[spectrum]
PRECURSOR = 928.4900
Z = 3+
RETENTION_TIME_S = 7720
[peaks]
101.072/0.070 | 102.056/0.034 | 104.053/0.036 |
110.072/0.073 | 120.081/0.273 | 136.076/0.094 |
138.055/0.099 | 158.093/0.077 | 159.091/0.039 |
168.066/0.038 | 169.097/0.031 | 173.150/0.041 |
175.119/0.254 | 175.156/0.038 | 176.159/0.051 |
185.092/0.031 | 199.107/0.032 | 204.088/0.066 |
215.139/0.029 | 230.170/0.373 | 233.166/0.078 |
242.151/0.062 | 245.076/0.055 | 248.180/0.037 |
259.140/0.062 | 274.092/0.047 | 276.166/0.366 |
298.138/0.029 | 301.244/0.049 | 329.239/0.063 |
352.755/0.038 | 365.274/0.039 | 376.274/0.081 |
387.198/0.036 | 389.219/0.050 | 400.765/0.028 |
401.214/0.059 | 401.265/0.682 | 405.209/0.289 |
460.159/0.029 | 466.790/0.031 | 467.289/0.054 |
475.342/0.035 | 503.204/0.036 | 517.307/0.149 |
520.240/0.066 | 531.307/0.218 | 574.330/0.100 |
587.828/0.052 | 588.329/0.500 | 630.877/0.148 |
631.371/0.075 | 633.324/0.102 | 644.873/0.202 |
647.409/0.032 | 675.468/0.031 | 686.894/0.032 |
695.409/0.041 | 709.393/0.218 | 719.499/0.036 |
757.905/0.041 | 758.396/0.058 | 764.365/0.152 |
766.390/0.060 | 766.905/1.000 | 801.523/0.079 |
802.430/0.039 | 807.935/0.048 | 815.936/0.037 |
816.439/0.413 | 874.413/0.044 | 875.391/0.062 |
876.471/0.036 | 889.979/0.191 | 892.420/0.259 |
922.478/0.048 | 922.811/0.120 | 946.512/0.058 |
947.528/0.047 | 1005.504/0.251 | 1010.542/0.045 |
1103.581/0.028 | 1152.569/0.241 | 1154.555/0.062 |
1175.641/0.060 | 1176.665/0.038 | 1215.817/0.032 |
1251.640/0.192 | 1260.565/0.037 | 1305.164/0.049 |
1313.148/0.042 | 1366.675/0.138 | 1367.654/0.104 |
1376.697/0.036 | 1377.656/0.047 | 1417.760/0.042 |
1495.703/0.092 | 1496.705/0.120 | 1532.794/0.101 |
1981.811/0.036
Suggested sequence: [TMT6plex]-VK[TMT6plex]DMENLEDVFIQMLDETR
How sure: highly likely
Modified residues: a TMT 6/10/11-plex tag on the N-terminus and a TMT 6/10/11-plex tag on K2
Mass error: +7.0 ppm
Share of listed intensity explained: 76%
Bonds covered: 17 of 18
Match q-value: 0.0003
Protein match: Complement factor B (CFB, A0A8C0RS56)
Residues: 485-503
Interpreted peaks: 766.91 (b9++), 401.27 (b3++), 588.33 (b6++), 816.44 (b10++), 230.17 (whole tag), 276.17 (y2+), 405.21 (y3+), 120.08 (F immonium), 892.42 (y7+), 175.12 (y1+), 1005.50 (y8+), 1152.57 (y9+), 531.31 (b5++), 709.39 (b8++), 644.87 (b7++), 1251.64 (y10+), 889.98 (b11++), 764.37 (y6+), 1366.68 (y11+), 1496.71 (y12+ isotope), 922.81 (prec-NH3+++), 633.32 (y5+), 1532.79 (b9+), 1495.70 (y12+), 801.52 (b3+), 158.09 (y1-NH3+), 101.07 (Q immonium), 520.24 (y4+), 329.24 (b1+), 242.15 (internal IQ), 875.39 (y7-NH3+), 259.14 (y2-NH3+), 1175.64 (b6+), 758.40 (b9-NH3++), 946.51 (b12++), 245.08 (internal ED), 389.22 (internal FIQ), 301.24 (a1+), 1305.16 (b18++), 807.94 (b10-NH3++), 922.48 (prec-H2O+++), 1010.54 (b13++), 874.41 (y7-H2O+), 1417.76 (b8+), 757.91 (b9-H2O++), 104.05 (M immonium), 387.20 (y3-H2O+), 503.20 (y4-NH3+), 102.06 (E immonium), 466.79 (b4++)

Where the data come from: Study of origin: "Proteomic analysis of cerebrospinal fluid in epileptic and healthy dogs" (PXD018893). The sample comes from Canis lupus familiaris. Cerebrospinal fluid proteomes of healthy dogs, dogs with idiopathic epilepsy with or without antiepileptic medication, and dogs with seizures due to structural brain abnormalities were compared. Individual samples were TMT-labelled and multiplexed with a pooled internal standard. Conditions of this sample: material: cerebrospinal fluid. Digest: trypsin. MS instrument: Q Exactive Plus.